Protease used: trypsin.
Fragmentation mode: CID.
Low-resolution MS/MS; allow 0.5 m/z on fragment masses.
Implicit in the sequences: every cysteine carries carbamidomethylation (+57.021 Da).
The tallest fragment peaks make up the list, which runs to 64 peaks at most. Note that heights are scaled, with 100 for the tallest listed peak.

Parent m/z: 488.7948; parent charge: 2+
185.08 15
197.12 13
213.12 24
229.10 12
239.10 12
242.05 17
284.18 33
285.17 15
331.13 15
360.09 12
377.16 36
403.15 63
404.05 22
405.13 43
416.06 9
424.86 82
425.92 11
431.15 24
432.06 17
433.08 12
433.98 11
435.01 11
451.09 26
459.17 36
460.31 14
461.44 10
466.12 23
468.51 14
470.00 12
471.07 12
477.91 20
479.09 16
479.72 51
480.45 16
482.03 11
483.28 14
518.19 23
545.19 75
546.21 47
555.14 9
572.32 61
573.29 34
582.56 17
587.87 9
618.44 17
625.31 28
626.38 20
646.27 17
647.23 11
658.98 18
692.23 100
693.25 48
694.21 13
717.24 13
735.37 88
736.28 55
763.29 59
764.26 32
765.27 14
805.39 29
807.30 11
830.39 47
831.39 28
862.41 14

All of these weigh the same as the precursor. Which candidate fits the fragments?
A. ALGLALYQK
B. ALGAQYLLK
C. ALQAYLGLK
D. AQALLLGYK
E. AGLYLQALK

AGLYLQALK, listed as E. b and y ion matches: 5 for A, 5 for B, 3 for C, 2 for D and 11 for E.

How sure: 99%
Annotated peaks: 242.05 = b3 | 331.13 = y3 | 405.13 = b4 | 424.86 = y7++ | 459.17 = y4 | 460.31 = y4 isotope | 479.72 = p-H2O++ | 518.19 = b5 | 572.32 = y5 | 646.27 = b6 | 717.24 = b7 | 735.37 = y6 | 736.28 = y6 isotope | 830.39 = b8